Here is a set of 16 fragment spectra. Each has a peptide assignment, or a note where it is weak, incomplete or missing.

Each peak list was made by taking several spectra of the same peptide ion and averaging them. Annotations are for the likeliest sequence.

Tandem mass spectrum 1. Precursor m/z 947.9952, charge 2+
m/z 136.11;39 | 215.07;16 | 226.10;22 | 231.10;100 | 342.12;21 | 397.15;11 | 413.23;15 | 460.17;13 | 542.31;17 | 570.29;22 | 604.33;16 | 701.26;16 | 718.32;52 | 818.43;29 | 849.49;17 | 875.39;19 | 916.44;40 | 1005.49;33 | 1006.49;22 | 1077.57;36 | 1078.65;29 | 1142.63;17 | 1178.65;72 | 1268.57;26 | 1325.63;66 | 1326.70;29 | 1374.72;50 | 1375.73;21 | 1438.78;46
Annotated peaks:
  542.31 a5
  570.29 b5
  818.43 b7
  875.39 y8
  1077.57 y10
  1078.65 y10 iso1
  1178.65 y11
  1325.63 y12
  1326.70 y12 iso1
  1438.78 y13
Ranked matches:
1. IPFVIM[Oxidation]TSDDTNALTIK (90%)
Explained intensity: 40%

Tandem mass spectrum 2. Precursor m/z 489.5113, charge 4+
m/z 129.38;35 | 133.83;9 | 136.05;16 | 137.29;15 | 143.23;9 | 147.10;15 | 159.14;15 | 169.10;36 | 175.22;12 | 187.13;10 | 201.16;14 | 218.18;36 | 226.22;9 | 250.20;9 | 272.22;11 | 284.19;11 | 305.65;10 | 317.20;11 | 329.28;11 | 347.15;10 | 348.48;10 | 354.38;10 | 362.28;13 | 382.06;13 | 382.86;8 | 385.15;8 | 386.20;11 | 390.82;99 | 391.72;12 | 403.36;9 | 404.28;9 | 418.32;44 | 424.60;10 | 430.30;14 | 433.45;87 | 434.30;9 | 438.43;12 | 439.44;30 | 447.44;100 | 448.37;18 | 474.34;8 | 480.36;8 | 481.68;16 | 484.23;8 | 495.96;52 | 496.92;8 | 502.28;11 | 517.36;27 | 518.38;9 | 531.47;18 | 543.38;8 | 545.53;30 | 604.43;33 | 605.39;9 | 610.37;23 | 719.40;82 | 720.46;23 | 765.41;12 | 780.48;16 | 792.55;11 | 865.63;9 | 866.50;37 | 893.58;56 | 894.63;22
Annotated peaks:
  147.10 y1
  201.16 y2-NH3
  218.18 y2
  226.22 b3-NH3
  329.28 y3-H2O
  347.15 y3
  362.28 b7++
  390.82 b8++
  418.32 y4
  438.43 b9-H2O++
  447.44 b9++
  480.36 b14+++
  495.96 b10++
  517.36 y5
  518.38 y5 iso1
  545.53 b11++
  604.43 y6
  605.39 y6 iso1
  610.37 b6
  719.40 y7
  720.46 y7 iso1
  780.48 b8
  866.50 y8
  893.58 b9
  894.63 b9 iso1
Ranked matches:
1. KGGTEHLGLPVFN[Deamidated]SVAEAK (99%)
Explained intensity: 58%

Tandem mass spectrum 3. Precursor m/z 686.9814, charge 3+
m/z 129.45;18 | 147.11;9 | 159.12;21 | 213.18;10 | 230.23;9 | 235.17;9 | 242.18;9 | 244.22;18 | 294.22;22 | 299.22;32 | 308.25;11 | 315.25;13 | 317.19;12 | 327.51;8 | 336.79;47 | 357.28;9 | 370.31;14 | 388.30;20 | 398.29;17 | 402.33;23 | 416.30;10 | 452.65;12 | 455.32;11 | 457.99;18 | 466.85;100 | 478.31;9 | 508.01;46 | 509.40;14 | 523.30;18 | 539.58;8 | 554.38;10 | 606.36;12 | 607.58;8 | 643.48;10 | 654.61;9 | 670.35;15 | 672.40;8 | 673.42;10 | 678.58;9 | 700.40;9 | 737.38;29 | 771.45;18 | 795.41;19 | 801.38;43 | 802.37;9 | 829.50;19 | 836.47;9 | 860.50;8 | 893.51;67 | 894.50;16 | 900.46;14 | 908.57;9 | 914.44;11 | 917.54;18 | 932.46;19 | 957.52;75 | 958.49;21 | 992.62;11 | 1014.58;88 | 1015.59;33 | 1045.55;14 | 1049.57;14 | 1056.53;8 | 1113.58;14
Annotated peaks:
  147.11 y1
  235.17 b2
  244.22 y2
  308.25 b5++
  315.25 y3
  336.79 b6++
  402.33 b7++
  466.85 b8++
  478.31 b4
  508.01 y10++
  523.30 b9++
  539.58 b15+++
  672.40 b6
  860.50 y8
  908.57 b17++
  914.44 b8-H2O
  917.54 y9
  932.46 b8
  1014.58 y10
  1015.59 y10 iso1
  1045.55 b9
Ranked matches:
1. HPENHGMEIPGSNQSEAPK (99%)
Explained intensity: 41%

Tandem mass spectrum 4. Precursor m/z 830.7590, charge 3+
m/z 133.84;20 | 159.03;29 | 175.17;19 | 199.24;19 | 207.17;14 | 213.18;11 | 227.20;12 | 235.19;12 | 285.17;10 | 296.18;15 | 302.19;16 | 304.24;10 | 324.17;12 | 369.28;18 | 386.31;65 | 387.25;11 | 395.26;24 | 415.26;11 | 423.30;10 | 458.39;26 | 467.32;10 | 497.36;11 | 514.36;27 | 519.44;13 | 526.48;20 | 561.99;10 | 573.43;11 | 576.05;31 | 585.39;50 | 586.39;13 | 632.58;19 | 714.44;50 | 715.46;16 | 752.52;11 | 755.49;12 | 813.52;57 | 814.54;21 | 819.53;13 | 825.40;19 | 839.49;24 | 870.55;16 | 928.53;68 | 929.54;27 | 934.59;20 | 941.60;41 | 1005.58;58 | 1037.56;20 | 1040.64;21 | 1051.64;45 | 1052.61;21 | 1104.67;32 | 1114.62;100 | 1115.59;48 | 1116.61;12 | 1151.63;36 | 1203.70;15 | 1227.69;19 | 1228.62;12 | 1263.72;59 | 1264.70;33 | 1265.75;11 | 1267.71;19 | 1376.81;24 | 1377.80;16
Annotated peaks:
  159.03 immonium W
  175.17 y1
  199.24 a2
  227.20 b2
  369.28 y3-NH3
  386.31 y3
  387.25 y3 iso1
  497.36 y4-NH3
  514.36 y4
  526.48 b10++
  576.05 b11++
  585.39 y5
  586.39 y5 iso1
  632.58 b12++
  714.44 y6
  715.46 y6 iso1
  752.52 b7
  755.49 y20+++
  813.52 y7
  814.54 y7 iso1
  839.49 b8 or b15++
  928.53 y8
  929.54 y8 iso1
  1037.56 y18-H2O++
  1051.64 b10
  1052.61 b10 iso1
  1114.62 y9
  1115.59 y9 iso1
  1227.69 y10
  1228.62 y10 iso1
  1263.72 b12
  1264.70 b12 iso1
  1376.81 b13
  1377.80 b13 iso1
Ranked matches:
1. IIATHTN[Deamidated]SPDVLIWDVEAQPNR (99%)
Explained intensity: 65%

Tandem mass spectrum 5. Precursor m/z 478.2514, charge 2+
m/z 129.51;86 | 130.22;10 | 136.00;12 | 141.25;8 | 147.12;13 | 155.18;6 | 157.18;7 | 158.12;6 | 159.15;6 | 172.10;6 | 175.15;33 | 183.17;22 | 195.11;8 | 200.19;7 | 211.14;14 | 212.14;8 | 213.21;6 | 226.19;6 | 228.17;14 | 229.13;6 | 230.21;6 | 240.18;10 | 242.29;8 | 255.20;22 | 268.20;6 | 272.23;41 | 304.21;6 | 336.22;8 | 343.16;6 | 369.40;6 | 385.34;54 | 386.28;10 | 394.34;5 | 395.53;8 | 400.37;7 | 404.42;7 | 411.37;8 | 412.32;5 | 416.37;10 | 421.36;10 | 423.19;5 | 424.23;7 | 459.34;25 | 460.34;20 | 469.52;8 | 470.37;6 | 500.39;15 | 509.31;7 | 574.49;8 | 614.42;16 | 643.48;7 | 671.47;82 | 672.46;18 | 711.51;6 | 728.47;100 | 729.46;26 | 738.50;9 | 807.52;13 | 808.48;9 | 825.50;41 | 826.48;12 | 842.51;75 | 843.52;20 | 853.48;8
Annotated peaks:
  157.18 y1-H2O
  175.15 y1
  200.19 a2
  211.14 b2-NH3
  228.17 b2
  255.20 y2-NH3
  268.20 b3-NH3
  272.23 y2
  336.22 y6++
  385.34 y3
  386.28 y3 iso1
  469.52 prec-H2O++
  500.39 y4
  614.42 y5
  671.47 y6
  672.46 y6 iso1
  711.51 y7-NH3
  728.47 y7
  729.46 y7 iso1
  825.50 y8-NH3
  826.48 y8-NH3 iso1
  842.51 y8
  843.52 y8 iso1
Ranked matches:
1. INGGNDLPR (99%)
Explained intensity: 59%

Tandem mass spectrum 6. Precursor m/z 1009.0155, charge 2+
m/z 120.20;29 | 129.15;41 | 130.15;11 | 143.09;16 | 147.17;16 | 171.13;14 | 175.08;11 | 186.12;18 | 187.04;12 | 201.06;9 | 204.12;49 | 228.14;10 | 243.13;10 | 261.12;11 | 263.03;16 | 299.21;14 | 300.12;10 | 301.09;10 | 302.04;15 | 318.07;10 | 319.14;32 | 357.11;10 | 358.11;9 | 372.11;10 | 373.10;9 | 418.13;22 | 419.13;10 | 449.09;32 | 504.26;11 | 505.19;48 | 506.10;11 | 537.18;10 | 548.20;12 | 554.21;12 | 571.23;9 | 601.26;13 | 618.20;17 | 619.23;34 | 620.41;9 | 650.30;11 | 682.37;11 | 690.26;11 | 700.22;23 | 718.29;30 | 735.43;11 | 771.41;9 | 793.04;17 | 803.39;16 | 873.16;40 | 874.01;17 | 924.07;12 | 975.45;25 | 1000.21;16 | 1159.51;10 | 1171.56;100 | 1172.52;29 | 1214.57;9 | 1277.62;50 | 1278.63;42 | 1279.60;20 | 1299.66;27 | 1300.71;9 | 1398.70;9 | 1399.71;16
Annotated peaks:
  120.20 immonium F
  129.15 y1-H2O
  143.09 a2
  147.17 y1
  171.13 b2
  186.12 y2-H2O
  204.12 y2
  318.07 b3
  319.14 y3
  418.13 y4
  504.26 b5
  505.19 y5
  506.10 y5 iso1
  601.26 b6-H2O or y6-NH3
  618.20 y6
  619.23 b6
  620.41 b6 iso1
  650.30 y13++
  690.26 a7
  718.29 b7
  793.04 y16++
  803.39 y8
  924.07 y18++
  975.45 y10
  1000.21 prec-H2O++
  1171.56 y12
  1172.52 y12 iso1
  1214.57 b12
  1299.66 y13
  1300.71 y13 iso1
  1398.70 y14
  1399.71 b14
Ranked matches:
1. GIFDADVKPVGDNAISVDGK (99%)
Explained intensity: 59%
Protein match: Glyceraldehyde-3-phosphate dehydrogenase A, chloroplastic (GAPA, P09315)
Species: Zea mays

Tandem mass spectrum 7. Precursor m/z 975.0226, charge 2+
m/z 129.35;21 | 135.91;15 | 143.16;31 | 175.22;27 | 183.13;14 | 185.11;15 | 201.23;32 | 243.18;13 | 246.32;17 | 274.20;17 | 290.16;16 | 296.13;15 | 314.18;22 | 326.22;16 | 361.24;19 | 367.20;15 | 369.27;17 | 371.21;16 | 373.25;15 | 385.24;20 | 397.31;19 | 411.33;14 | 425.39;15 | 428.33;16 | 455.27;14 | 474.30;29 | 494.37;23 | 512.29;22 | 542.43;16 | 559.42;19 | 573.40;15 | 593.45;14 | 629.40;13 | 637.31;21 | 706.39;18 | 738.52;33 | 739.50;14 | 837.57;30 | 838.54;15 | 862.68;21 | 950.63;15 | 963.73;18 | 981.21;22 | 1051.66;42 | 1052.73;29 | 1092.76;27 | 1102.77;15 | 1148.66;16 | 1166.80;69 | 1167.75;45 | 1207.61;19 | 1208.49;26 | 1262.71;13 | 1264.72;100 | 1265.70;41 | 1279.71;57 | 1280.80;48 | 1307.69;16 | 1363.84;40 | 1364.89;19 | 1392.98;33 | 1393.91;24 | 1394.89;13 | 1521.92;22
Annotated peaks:
  135.91 immonium Y
  143.16 a2
  175.22 y1
  361.24 y2
  428.33 b5
  474.30 y3
  637.31 y4
  738.52 y5
  739.50 y5 iso1
  837.57 y6
  838.54 y6 iso1
  950.63 y7
  1051.66 y8
  1052.73 y8 iso1
  1148.66 y9-H2O
  1166.80 y9
  1167.75 y9 iso1
  1262.71 y10-NH3
  1279.71 y10
  1280.80 y10 iso1
  1392.98 y11
  1393.91 y11 iso1
  1521.92 y12
Ranked matches:
1. GLEGAELLDTLVTYLWR (99%)
Explained intensity: 44%

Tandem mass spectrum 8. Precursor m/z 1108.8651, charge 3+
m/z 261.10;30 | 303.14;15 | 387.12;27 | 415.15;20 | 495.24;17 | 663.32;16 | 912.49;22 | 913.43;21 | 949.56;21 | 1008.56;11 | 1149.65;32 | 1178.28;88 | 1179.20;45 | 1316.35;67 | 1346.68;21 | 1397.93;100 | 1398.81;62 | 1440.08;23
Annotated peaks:
  261.10 y2
  303.14 b4
  415.15 b5-NH3
  949.56 y8
  1008.56 y26+++
  1149.65 y20++
  1178.28 y21++
  1316.35 y23++
  1397.93 y24++
  1440.08 b26++
Ranked matches:
1. GSSAEVYLYGGHVTSWKDEHGDELLFVSNK (90%)
Explained intensity: 64%

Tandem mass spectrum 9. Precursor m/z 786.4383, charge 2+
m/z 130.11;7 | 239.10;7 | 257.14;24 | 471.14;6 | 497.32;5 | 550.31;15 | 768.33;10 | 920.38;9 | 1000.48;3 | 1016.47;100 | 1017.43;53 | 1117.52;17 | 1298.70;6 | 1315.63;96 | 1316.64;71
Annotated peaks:
  239.10 b2-H2O
  257.14 b2
  550.31 y10-H2O++
  1016.47 y9
  1017.43 y9 iso1
  1117.52 y10
  1298.70 y12-NH3
  1315.63 y12
  1316.64 y12 iso1
Ranked matches:
1. KKPTTPWGYPALGR (60%)

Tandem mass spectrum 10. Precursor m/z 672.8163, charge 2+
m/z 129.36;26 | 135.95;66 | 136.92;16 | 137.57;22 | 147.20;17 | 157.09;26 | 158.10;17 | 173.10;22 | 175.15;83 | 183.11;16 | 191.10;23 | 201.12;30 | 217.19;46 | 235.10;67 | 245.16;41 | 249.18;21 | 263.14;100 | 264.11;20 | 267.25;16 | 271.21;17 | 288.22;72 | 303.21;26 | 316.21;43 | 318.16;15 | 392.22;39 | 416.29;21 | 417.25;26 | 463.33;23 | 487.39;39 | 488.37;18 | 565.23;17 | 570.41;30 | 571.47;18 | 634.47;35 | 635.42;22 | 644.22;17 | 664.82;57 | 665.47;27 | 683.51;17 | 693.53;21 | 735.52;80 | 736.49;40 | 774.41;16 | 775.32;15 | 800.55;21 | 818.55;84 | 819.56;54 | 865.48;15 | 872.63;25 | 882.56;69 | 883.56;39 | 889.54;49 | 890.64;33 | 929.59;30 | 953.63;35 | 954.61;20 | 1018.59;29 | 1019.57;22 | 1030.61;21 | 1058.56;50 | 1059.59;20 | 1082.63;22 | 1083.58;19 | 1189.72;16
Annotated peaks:
  175.15 y1
  235.10 a2
  245.16 b2-H2O
  263.14 b2
  303.21 y2
  392.22 b3
  416.29 y3
  463.33 b4
  487.39 y4
  634.47 y5
  735.52 y6
  736.49 y6 iso1
  865.48 y7-NH3
  882.56 y7
  883.56 y7 iso1
  929.59 b8
  953.63 y8
  954.61 y8 iso1
  1082.63 y9
  1083.58 y9 iso1
Ranked matches:
1. FDEAFTM[Oxidation]ALQR (99%)
Explained intensity: 40%

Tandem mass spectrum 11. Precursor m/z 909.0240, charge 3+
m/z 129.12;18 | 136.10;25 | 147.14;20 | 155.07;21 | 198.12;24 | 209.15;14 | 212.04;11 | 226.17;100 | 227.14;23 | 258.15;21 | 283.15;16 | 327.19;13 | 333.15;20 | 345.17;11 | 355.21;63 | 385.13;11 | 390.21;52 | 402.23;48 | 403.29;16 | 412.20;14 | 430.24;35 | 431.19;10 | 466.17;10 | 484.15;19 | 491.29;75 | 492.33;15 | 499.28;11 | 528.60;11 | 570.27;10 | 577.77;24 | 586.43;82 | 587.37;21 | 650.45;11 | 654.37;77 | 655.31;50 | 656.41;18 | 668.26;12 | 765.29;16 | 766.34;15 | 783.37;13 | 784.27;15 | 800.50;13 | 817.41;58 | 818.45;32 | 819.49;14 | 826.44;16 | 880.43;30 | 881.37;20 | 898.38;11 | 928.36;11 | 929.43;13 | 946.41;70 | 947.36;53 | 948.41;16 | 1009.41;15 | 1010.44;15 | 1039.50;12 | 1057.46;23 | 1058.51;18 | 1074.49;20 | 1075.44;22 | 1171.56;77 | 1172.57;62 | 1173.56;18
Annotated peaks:
  129.12 y1-H2O
  136.10 immonium Y
  147.14 y1
  155.07 b2
  198.12 a3
  226.17 b3
  258.15 y2-H2O
  283.15 b4
  333.15 y3
  390.21 y4
  402.23 a5
  412.20 b5-H2O
  430.24 b5
  431.19 b5 iso1
  491.29 y5
  492.33 y5 iso1
  499.28 a6
  586.43 y10++
  654.37 y6
  817.41 y7
  818.45 y7 iso1
  826.44 b11 or b18++
  929.43 y8-NH3
  946.41 y8
  947.36 y8 iso1
  1057.46 y9-NH3
  1058.51 y9-NH3 iso1
  1074.49 y9
  1171.56 y10
  1172.57 y10 iso1
Ranked matches:
1. GPAGFPGAGGGSS[Phospho]DDDEPQEYYTGGEK (50%)
2. GPAGFPGAGGGS[Phospho]SDDDEPQEYYTGGEK (50%)
Same sequence; the site is what is uncertain.

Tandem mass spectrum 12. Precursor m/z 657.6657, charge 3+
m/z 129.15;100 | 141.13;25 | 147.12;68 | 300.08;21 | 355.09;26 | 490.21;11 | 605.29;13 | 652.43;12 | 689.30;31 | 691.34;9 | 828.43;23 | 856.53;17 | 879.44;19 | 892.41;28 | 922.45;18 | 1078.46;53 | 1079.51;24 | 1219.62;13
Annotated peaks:
  129.15 y1-H2O
  147.12 y1
  689.30 b7
  856.53 b17++
  892.41 y8
Ranked matches:
1. KGPAFGMPGVHVDGM[Oxidation]DVLK (60%)

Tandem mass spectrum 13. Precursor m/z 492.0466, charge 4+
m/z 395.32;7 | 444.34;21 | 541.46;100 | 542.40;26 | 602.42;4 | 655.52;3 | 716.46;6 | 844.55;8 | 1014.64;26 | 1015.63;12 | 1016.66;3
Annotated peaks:
  444.34 y4
  541.46 y5
  542.40 y5 iso1
  602.42 b5
  716.46 b6
  844.55 b7
  1014.64 b9
  1015.63 b9 iso1
Ranked matches:
1. HLHTINQLGIALIPPVTK (90%)
Explained intensity: 94%

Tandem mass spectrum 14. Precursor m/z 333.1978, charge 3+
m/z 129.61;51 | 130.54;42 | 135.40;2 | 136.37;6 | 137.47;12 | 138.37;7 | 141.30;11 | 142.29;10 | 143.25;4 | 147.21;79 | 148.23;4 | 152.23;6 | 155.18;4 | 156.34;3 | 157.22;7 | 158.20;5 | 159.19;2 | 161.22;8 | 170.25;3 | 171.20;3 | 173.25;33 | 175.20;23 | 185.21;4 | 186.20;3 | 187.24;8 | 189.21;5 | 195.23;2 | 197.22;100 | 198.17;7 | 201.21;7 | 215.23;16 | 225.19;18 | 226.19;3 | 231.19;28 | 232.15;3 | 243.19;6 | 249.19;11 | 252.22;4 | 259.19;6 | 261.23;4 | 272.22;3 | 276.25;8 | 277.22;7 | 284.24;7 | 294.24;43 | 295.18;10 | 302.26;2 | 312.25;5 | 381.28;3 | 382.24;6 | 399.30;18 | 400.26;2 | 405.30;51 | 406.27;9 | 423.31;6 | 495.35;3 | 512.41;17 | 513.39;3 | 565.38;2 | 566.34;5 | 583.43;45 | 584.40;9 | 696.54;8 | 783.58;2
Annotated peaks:
  175.20 y1
  187.24 a2
  197.22 b2-H2O
  215.23 b2
  284.24 b3-H2O
  294.24 y2-H2O
  302.26 b3
  312.25 y2
  381.28 y3-H2O
  382.24 y3-NH3
  399.30 y3
  400.26 y3 iso1
  512.41 y4
  513.39 y4 iso1
  583.43 y5
  584.40 y5 iso1
  696.54 y6
  783.58 y7
Ranked matches:
1. ITSIALSHR (99%)
Explained intensity: 38%

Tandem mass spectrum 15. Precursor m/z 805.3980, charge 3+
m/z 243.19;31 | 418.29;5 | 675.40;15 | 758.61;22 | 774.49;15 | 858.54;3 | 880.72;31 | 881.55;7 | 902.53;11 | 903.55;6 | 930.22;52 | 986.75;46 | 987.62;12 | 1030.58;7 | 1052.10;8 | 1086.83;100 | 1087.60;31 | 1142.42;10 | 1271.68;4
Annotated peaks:
  243.19 b2
  418.29 y3
  675.40 y5
  758.61 y12++
  774.49 y6
  880.72 y14++
  902.53 y7
  903.55 y7 iso1
  930.22 y15++
  986.75 y16++
  1030.58 y8
  1086.83 y18++
  1142.42 y19-H2O++
  1271.68 b11
Ranked matches:
1. IEAELVEDRESLQQVQEENR (99%)
Explained intensity: 85%

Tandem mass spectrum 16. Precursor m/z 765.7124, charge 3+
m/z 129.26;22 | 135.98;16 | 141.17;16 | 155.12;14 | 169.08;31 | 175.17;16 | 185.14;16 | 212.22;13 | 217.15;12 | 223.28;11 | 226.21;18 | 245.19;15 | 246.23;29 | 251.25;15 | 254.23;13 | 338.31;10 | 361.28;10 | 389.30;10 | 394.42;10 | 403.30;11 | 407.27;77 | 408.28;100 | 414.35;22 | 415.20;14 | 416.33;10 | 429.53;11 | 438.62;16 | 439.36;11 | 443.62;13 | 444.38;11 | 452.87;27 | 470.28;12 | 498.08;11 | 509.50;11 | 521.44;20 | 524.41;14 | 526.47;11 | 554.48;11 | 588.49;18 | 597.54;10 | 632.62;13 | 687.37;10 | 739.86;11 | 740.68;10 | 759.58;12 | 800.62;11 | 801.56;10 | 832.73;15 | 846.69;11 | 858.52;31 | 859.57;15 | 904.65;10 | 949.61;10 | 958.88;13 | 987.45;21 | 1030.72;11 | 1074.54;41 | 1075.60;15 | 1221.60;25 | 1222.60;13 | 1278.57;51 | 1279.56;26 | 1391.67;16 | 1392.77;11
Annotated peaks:
  135.98 immonium Y
  175.17 y1
  223.28 a2
  246.23 y2
  251.25 b2
  361.28 y3
  403.30 b7++
  408.28 b11+++
  452.87 b8++
  509.50 b9++
  524.41 y4
  687.37 y5
  858.52 y7
  859.57 y7 iso1
  904.65 b8
  958.88 y17++ or b17-H2O++
  987.45 y8
  1074.54 y9
  1075.60 y9 iso1
  1221.60 y10
  1222.60 y10 iso1
  1278.57 y11
  1279.56 y11 iso1
  1391.67 y12
  1392.77 y12 iso1
Ranked matches:
1. HLKPPTMVIGFSEGNYYDAR (99%)
Explained intensity: 49%

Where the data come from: Organism: Zea mays. Fragmentation | HCD. Expect fragment mass errors of up to 0.5 m/z.